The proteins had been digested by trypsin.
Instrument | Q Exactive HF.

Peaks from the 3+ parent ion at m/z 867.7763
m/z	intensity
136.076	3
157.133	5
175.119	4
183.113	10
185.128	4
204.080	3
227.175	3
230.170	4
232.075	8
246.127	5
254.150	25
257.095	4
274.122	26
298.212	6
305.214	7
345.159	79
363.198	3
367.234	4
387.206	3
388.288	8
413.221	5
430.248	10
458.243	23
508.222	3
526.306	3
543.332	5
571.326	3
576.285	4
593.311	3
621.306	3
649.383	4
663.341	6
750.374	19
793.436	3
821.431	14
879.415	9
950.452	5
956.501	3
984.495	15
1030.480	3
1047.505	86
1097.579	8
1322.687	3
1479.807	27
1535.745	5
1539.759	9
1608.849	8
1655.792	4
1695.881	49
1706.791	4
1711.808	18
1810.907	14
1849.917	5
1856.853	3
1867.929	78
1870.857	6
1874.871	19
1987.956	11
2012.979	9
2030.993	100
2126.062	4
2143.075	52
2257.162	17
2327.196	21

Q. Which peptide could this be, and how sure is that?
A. LC[+57.0215]ALLYGDSEK[+304.2071]PAESGGSVTSR, secure, 99%

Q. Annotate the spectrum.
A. y1 = 175.119 | y3 = 363.198 | y7 = 663.341 | y8 = 750.374 | y9 = 879.415 | y10 = 950.452 | y11 = 1047.505 | y12 = 1479.807 | y13 = 1608.849 | y14 = 1695.881 | y15 = 1810.907 | y16 = 1867.929 | y17 = 2030.993 | y19 = 2257.162 | b2 = 274.122 | b3 = 345.159 | b4 = 458.243 | b5 = 571.326 | y11-17 = 1030.480 | y16-18 = 1849.917 | y17-18 = 2012.979 | y18-18 = 2126.062 | a2 = 246.127 | a4 = 430.248 | a5 = 543.332 | int. AL-28 = 157.133 | int. AL = 185.128 | int. C[+57.0215]A-28 = 204.080 | int. LL = 227.175 | int. C[+57.0215]A = 232.075 | int. ALL = 298.212 | int. SEK[+304.2071] = 649.383 | Y immonium = 136.076 | intact tag = 305.214

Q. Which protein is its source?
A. Glutamate decarboxylase 2 (Gad2, Q05683), residues 44 to 65.

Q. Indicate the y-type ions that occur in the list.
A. y1, y3, y7, y8, y9, y10, y11, y12, y13, y14, y15, y16, y17 and y19.

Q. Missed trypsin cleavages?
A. Missed cleavages: none.

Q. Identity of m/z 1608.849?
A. The peak at m/z 1608.849 is assigned to y13, which represents the last 13 residues (EKPAESGGSVTSR), charge 1+.